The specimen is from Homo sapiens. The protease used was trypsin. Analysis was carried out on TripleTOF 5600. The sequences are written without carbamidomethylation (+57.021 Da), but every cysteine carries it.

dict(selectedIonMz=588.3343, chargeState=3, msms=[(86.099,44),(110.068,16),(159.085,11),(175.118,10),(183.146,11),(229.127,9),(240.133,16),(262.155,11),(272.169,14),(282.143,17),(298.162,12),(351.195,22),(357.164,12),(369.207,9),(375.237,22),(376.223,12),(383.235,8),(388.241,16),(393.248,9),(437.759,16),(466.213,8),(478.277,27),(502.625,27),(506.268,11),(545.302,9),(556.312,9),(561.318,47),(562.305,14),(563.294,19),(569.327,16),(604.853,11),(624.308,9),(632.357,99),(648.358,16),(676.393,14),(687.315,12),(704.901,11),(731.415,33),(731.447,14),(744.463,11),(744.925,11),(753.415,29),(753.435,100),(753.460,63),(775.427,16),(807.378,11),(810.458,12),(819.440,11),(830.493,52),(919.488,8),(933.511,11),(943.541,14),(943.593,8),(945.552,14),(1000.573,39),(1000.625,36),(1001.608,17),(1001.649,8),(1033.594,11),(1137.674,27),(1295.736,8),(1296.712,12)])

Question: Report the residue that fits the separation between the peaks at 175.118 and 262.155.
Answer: The step is 87.037; serine (S) has residue mass 87.032 and matches it.

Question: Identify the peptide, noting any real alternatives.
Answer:
1. GSLPLSAHGIVVAWLSR: near certain

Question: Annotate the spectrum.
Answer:
86.099 → immonium L/I
175.118 → y1
240.133 → b3-H2O
262.155 → y2
375.237 → y3
502.625 → y14(3+)
561.318 → y4
563.294 → PLSAHG internal
569.327 → y10(2+)
604.853 → y11(2+)
632.357 → y5
648.358 → y12(2+)
704.901 → y13(2+)
731.415 → y6
744.925 → y14-NH3(2+)
753.435 → y14(2+)
830.493 → y7
933.511 → b10
1137.674 → y10
1295.736 → y12